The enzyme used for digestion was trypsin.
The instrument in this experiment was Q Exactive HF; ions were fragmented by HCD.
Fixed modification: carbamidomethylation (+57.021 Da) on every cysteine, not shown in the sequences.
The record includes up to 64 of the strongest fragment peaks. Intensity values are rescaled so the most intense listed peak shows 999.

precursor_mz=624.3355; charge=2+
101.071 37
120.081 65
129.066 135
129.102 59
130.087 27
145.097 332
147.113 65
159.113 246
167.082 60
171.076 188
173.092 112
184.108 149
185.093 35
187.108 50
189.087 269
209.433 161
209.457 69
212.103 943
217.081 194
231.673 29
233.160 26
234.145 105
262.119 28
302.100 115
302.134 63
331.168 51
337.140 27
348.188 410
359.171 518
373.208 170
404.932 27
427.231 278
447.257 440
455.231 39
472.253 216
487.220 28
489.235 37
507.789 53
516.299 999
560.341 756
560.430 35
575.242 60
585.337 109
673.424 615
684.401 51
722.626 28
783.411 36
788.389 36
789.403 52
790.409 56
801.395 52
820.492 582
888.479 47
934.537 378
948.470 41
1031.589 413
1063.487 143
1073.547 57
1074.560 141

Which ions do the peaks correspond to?
y1 +K at 147.113, y2 +S at 234.145, y3 +N at 348.188, y4 +V at 447.257, y5 +I at 560.341, y6 +I at 673.424, y7 +F at 820.492, y8 +N at 934.537, y9 +P at 1031.589, y9++ at 516.299, b2 +TD at 217.081, b5 +PNF at 575.242, y1-H2O at 129.102, y1-NH3 at 130.087, y9-NH3++ at 507.789, b7-H2O at 783.411, a2 at 189.087, int(PN-CO) at 184.108, int(PN) at 212.103, int(NF) at 262.119, int(PNF) at 359.171, int(PNFI) at 472.253, int(PNFII) at 585.337, Imm-F at 120.081

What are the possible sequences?
TDPNFIIVNSK, very strong, 99%